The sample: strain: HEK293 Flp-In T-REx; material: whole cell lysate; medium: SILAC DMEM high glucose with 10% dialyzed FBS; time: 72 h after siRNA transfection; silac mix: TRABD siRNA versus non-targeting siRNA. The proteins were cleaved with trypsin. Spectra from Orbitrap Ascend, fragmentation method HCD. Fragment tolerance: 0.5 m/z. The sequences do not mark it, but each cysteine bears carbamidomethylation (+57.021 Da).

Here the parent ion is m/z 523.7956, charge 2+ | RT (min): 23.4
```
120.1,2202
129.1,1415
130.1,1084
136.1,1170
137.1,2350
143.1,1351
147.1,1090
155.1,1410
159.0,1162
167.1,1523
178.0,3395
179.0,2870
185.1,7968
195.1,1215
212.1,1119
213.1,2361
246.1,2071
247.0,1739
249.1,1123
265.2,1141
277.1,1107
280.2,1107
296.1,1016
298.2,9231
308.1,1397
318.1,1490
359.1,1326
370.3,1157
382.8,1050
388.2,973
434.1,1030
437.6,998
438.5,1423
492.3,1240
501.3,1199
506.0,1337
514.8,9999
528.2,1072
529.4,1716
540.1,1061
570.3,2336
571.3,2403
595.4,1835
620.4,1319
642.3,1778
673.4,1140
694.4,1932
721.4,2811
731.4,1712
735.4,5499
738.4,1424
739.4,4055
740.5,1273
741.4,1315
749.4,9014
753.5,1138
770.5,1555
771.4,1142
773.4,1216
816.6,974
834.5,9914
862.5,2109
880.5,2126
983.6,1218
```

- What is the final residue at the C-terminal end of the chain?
  Arginine [R].

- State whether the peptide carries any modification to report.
  Yes, list a heavy SILAC label on R1 and a heavy SILAC label on R9.

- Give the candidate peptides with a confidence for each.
  1. R[+10.0083]GEVPAELR[+10.0083], almost certain

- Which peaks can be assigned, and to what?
  185.1  y1
298.2  y2
595.4  y5
694.4  y6
880.5  y8
620.4  b6
749.4  b7
862.5  b8
167.1  y1-18
280.2  y2-18
731.4  b7-18
721.4  a7
514.8  prec-18^2+